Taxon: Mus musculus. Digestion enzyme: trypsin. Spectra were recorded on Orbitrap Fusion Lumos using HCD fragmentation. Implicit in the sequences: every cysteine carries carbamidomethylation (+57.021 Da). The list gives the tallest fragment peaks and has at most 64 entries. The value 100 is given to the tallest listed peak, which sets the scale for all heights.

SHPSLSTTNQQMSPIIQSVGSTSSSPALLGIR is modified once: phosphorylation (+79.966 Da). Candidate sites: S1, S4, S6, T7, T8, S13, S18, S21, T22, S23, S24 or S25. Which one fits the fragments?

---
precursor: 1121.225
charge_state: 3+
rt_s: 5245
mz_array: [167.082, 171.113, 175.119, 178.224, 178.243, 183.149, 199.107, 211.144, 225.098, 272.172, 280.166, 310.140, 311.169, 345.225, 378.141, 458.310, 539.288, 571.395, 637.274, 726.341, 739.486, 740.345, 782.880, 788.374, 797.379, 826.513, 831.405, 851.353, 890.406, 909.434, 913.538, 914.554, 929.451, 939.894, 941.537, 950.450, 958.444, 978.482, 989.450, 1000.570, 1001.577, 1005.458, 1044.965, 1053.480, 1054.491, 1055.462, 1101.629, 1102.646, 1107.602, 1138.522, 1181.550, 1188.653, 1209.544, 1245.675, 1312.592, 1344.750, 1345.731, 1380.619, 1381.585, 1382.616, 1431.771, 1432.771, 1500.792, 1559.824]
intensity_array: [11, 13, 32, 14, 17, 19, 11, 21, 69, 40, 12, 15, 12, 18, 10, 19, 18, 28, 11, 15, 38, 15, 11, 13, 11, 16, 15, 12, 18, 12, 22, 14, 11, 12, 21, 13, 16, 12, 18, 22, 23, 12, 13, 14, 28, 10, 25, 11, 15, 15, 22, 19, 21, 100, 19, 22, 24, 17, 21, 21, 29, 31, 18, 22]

The modification must be on S13, not on T8, to fit b10 at 1053.480 and b12 at 1312.592. The fragment evidence, y15 at 1431.771 and y16 at 1559.824, agrees with S13 but not with S18. Modification at S13 explains b10 at 1053.480 and b12 at 1312.592; modification at T7 does not. Result: site S13, SHPSLSTTNQQMS[+79.9663]PIIQSVGSTSSSPALLGIR.

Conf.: 98%
Fragment assignments:
ion	m/z
int. LG	171.113
y1	175.119
int. PI-CO	183.149
int. PI	211.144
b2	225.098
y3	345.225
int. S[+79.9663]PI	378.141
y4	458.310
y5	571.395
y7	739.486
y8	826.513
y9	913.538
y10	1000.570
y10 isotope	1001.577
b10	1053.480
y11	1101.629
b11	1181.550
y12	1188.653
y13	1245.675
b12	1312.592
y14	1344.750
y15	1431.771
y15 isotope	1432.771
y16	1559.824